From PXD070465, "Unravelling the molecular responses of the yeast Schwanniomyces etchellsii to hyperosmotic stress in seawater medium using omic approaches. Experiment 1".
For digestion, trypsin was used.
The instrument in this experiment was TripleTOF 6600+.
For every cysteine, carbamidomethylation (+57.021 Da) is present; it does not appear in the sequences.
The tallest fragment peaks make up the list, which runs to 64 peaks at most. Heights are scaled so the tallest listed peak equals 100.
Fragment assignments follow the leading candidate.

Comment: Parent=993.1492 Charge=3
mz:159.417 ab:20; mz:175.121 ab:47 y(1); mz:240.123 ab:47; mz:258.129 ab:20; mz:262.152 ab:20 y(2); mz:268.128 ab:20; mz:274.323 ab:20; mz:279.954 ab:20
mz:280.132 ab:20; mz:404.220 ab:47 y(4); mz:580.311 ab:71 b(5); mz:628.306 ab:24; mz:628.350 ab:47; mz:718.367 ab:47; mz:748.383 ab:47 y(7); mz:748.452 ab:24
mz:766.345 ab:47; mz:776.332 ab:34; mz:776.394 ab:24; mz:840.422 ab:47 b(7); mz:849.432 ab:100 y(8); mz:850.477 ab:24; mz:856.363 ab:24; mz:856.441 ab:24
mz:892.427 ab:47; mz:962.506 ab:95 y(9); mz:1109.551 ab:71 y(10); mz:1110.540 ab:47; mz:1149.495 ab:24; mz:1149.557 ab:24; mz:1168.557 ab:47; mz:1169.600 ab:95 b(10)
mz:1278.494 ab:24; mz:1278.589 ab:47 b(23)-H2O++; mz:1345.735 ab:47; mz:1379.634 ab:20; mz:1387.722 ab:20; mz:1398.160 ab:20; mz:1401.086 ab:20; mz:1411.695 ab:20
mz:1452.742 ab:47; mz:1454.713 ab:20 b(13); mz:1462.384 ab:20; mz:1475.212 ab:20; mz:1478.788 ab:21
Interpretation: LSLHEPYTVEGVEADDLM[Oxidation]LTACLAASR, 0.90
Modified residues: oxidation on M18
Error: +1.6 ppm
Matched intensity: 43%
Backbone bonds with an ion: 11 of 26
Neutral mass: 2976.426 Da